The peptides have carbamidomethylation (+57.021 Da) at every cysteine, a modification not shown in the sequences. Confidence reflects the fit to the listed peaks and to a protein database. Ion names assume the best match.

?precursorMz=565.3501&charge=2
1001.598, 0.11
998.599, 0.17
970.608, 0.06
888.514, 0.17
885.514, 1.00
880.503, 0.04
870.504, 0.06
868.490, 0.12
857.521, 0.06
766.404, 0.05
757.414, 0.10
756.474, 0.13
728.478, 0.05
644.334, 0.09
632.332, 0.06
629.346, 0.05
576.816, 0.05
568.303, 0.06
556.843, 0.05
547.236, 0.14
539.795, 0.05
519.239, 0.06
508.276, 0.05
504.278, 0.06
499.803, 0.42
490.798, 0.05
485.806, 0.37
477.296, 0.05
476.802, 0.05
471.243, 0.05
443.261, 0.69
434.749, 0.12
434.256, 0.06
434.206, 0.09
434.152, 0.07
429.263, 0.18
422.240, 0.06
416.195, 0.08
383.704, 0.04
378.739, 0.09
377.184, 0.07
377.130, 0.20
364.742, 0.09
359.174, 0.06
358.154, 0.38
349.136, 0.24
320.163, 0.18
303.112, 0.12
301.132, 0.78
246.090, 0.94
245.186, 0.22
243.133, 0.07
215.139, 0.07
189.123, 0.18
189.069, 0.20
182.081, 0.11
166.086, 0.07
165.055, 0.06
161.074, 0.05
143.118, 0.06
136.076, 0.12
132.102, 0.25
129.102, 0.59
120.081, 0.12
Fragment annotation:
132.10 y1
245.19 y2
888.51 y8
1001.60 y9
756.47 b7
378.74 b7^2
885.51 b8
443.26 b8^2
998.60 b9
499.80 b9^2
870.50 y8-H2O
868.49 b8-NH3
434.26 b8-H2O^2
434.75 b8-NH3^2
490.80 b9-H2O^2
728.48 a7
857.52 a8
970.61 a9
Likeliest peptide: KISRGTIEIL (99%)
Elemental formula: C50H92N14O15 | Error: -0.9 ppm | Matched intensity: 36% | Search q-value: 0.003 | Measured neutral mass: 1128.686 Da | Residues whose order the peaks leave open: S3-I7

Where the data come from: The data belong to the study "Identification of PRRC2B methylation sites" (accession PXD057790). Sample: Homo sapiens. Recorded for this sample: strain: HEK 293T; extract: chymotrypsin digest. Cleavage enzyme: chymotrypsin. The instrument was Q Exactive, and the fragmentation method was HCD.